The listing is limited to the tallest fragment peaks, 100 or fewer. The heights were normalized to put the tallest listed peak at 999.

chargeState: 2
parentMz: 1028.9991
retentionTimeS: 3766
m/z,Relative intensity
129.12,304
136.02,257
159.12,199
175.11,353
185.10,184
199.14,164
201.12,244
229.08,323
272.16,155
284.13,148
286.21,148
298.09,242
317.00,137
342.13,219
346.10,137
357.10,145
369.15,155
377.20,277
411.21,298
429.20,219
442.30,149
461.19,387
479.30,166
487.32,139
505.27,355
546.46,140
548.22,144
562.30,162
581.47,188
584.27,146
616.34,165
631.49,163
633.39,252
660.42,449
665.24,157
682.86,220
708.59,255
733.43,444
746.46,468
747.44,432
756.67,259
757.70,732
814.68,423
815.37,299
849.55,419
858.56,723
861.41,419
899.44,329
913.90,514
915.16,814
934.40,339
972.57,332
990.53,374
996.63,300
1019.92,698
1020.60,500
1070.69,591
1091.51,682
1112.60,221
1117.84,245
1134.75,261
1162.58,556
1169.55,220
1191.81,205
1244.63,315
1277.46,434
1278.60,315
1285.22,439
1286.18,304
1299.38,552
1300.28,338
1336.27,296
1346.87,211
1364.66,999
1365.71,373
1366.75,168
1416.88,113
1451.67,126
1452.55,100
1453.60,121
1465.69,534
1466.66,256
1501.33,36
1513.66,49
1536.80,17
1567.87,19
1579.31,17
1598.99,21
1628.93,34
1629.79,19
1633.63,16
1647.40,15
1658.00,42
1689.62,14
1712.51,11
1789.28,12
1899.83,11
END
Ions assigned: 175.11 y(1) | 377.20 y(3) | 505.27 y(4) | 633.39 y(5) | 746.46 y(6) | 861.41 y(7) | 990.53 y(8) | 1091.51 y(9) | 546.46 y(9)^2 | 1162.58 y(10) | 1277.46 y(11) | 1364.66 y(12) | 682.86 y(12)^2 | 1465.69 y(13) | 733.43 y(13)^2 | 1628.93 y(14) | 815.37 y(14)^2 | 858.56 y(15)^2 | 915.16 y(16)^2 | 972.57 y(17)^2 | 229.08 b(2) | 342.13 b(3) | 429.20 b(4) | 487.32 y(4)-H2O | 616.34 y(5)-NH3 | 411.21 b(4)-H2O | 201.12 a(2) | 1019.92 prec-H2O^2 | 136.02 imm. Y | 1278.60 y(11) 13C | 1365.71 y(12) 13C | 1466.66 y(13) 13C | 1629.79 y(14) 13C
Proposed sequence: IDLSYTSDATEDLKQAMR
Match confidence: 0.99
Elemental formula: C86H141N23O33S
Backbone bonds with an ion: 16 of 17
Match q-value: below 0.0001
Species: Mus musculus
Residues whose order the peaks leave open: A16-M17

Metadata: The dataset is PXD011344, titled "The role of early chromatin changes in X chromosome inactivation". The sample derives from Mus musculus. Sample details: strain: TX1072 female embryonic stem cell line or derived clone; material: embryonic stem cell nuclear extract; extract: anti-FLAG immunoprecipitation, on-bead digest. Enzymatic digestion was performed using trypsin. Acquisition: HCD on Orbitrap Fusion. The fragment scans are low resolution (about ±0.5 m/z).